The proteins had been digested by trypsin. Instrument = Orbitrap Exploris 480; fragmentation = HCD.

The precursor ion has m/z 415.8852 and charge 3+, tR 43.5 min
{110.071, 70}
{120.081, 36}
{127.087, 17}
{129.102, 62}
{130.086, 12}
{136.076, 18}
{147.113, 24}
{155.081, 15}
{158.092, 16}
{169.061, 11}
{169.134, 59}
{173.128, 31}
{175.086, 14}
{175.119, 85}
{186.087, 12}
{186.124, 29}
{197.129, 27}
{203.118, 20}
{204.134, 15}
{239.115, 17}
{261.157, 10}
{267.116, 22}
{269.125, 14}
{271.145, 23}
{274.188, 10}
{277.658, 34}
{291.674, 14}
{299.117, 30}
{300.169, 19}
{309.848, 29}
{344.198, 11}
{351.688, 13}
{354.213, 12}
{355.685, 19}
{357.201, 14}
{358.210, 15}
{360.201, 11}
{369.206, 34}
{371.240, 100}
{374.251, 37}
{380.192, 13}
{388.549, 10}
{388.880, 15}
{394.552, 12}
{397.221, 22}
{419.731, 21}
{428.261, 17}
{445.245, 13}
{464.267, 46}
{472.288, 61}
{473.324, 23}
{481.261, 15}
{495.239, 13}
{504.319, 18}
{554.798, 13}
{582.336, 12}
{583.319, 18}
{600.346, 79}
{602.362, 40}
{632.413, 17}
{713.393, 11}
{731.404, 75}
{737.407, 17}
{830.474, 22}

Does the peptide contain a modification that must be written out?
Yes (oxidation on M1).

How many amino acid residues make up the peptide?
The peptide has 10 residues.

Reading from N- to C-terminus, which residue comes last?
That is arginine (R).

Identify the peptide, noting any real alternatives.
1) M[Oxidation]FLTHQTPVR | very strong

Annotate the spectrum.
y3 at 371.240, y1 at 175.119, y5 at 600.346, immonium H at 110.071, y4 at 472.288, immonium F at 120.081, y6^2+ at 369.206, y3^2+ at 186.124, a2 at 267.116, y7^2+ at 419.731, y5-NH3 at 583.319, y6 at 737.407, y1-NH3 at 158.092, y5-H2O^2+ at 291.674, b4-CH4SO at 445.245, y3-NH3 at 354.213, precursor-CH4SO^3+ at 394.552, y5-H2O at 582.336, b3-CH4SO at 344.198, y6-H2O^2+ at 360.201, y2 at 274.188

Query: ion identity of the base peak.
m/z 371.240 represents y3, namely the last 3 residues (PVR), charge 1+.

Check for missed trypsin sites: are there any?
The peptide contains none.

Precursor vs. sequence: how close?
Calc. m/z 415.8851, error +0.2 ppm.

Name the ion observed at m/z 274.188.
The annotation at m/z 274.188 is y2, which stands for the last 2 residues (VR), charge 1+.